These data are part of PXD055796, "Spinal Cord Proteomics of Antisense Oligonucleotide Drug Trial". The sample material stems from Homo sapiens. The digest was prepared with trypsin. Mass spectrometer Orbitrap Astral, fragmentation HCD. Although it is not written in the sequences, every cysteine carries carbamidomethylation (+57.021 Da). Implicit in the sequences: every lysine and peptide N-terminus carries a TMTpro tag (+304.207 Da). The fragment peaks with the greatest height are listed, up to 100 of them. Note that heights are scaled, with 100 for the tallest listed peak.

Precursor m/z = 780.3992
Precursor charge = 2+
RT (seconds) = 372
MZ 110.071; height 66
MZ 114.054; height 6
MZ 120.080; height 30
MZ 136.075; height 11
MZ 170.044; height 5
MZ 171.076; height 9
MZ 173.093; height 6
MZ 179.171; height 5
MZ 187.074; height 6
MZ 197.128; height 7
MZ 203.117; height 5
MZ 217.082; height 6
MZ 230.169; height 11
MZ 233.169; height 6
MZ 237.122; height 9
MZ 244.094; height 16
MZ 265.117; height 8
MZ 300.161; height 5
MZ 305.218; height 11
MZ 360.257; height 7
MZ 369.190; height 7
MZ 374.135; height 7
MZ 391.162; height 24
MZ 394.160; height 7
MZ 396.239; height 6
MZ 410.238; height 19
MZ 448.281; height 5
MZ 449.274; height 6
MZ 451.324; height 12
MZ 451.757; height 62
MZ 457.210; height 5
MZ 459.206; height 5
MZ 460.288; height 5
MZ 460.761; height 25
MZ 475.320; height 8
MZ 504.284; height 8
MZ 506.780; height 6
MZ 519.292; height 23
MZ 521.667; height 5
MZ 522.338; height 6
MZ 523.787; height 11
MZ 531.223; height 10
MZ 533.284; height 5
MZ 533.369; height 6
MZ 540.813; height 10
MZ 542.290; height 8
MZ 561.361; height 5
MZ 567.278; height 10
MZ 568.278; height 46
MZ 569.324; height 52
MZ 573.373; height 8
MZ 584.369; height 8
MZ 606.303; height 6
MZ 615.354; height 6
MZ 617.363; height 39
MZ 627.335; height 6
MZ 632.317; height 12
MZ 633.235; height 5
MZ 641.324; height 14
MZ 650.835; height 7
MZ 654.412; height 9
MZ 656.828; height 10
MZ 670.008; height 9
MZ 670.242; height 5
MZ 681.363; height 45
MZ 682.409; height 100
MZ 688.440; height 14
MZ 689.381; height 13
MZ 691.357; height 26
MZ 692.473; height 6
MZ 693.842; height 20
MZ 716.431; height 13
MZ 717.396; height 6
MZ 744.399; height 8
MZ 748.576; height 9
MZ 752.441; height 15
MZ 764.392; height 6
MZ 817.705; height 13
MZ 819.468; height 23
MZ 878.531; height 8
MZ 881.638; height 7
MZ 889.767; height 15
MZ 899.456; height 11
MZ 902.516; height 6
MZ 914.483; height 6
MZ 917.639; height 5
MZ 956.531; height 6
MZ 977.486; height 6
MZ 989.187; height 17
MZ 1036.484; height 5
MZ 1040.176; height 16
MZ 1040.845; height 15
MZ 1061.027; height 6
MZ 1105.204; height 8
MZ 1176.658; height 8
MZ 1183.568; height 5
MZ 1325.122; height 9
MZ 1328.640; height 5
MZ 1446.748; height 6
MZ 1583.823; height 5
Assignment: TYLHTYESEI
Estimated confidence: high, 95%
Mods: only the fixed ones; Formula: C65[13C]7H107N13[15N]2O23; Calculated monoisotopic mass: 1558.7840 Da; Explained intensity: 31%; Bonds covered: 5 of 9; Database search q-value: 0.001; Measured neutral mass: 1558.784 Da; Order taken from the database: T1-Y2, E7-I10
Peak identities: 110.071: Imm-H, 136.075: Imm-Y, 394.160: internal-TYE, 451.757: b5-H2O^2, 459.206: y4-H2O, 460.761: b5^2, 531.223: internal-HTYE, 533.284: b6-H2O^2, 542.290: b6^2, 569.324: b2, 641.324: b8-H2O^2, 654.412: a3, 682.409: b3, 819.468: b4